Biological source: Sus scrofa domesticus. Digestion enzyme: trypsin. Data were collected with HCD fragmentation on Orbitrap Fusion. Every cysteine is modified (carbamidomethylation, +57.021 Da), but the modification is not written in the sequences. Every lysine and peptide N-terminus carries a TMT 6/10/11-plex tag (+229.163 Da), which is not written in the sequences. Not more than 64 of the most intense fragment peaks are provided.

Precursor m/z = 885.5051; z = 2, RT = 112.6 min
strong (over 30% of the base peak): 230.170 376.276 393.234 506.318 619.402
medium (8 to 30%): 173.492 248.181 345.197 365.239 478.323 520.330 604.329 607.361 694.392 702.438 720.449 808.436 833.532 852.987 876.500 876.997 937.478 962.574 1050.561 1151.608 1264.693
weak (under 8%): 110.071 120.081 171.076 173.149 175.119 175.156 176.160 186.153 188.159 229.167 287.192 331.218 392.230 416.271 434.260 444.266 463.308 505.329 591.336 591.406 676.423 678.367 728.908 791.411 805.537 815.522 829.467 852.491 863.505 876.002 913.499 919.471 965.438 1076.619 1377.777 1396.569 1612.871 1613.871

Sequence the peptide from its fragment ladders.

The precursor appears at m/z 885.5051 with charge 2+; its neutral mass is 1768.996 Da.

y series | from C-terminus | start H2O + H+ (19.018):
y1 376.276: +357.258 = K(+229.16)
y2 463.308: +87.032 = S
y3 520.330: +57.022 = G
y4 607.361: +87.031 = S
y5 694.392: +87.031 = S
y6 808.436: +114.044 = N
y7 937.478: +129.042 = E
y8 1050.561: +113.083 = L/I
y9 1151.608: +101.047 = T
y10 1264.693: +113.085 = L/I
y11 1377.777: +113.084 = L/I
From the last y ion up to MH+: 392.23 = Y with the terminal +229.16

We read the b series from the N-terminus, starting from a proton (1.007):
b1 393.234: +392.227 = Y with the terminal +229.16
b2 506.318: +113.084 = L/I
b3 619.402: +113.084 = L/I
b4 720.449: +101.047 = T
b5 833.532: +113.083 = L/I
b6 962.574: +129.042 = E
b7 1076.619: +114.045 = N

The peptide matched here is YILTIENSSGSK; its mass is calculated as 1768.998 Da. The ladders do not distinguish L from I.

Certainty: confident, 99%
Identified fragments:
230.170	cleaved tag
393.234	b1
506.318	b2
619.402	b3
376.276	y1
720.449	b4
937.478	y7
808.436	y6
1151.608	y9
365.239	a1
1264.693	y10
876.997	p-NH3^2
1050.561	y8
520.330	y3
607.361	y4
694.392	y5
962.574	b6
478.323	a2
702.438	b4-H2O
876.500	p-H2O^2
833.532	b5
815.522	b5-H2O
463.308	y2
1377.777	y11
591.406	a3
919.471	y7-H2O
1076.619	b7
805.537	a5
791.411	y6-NH3